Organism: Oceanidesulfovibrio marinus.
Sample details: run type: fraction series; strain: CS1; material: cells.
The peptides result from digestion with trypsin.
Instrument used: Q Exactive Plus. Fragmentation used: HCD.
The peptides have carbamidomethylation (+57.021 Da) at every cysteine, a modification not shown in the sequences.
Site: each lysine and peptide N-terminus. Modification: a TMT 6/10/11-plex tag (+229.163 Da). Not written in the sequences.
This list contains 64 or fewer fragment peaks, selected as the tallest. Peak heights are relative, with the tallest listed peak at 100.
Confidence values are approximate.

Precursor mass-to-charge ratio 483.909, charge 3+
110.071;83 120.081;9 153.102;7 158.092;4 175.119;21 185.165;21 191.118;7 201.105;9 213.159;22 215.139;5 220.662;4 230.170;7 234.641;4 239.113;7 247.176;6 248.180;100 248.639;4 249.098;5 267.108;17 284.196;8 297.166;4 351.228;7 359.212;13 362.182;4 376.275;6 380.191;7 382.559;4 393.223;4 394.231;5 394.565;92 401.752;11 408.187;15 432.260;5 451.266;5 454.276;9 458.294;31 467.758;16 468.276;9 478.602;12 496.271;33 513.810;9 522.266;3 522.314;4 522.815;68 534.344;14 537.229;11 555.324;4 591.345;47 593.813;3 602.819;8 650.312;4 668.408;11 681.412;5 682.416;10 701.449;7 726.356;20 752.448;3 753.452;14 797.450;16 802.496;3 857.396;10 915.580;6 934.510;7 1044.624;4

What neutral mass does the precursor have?
Neutral mass = 3 × (m/z − 1.00728) = 1448.705 Da.

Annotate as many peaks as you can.
175.119: y1; 393.223: y3; 522.266: y4; 726.356: y6; 857.396: y7; 359.212: b1; 496.271: b2; 248.639: b2(2+); 297.166: b3(2+); 158.092: y1-17; 468.276: a2; 110.071: immonium H; 120.081: immonium F; 230.170: whole tag

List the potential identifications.
  EHPMGFEAFR | confident, 99%

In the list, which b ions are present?
b1, b2 and b3.

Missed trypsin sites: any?
Zero missed sites.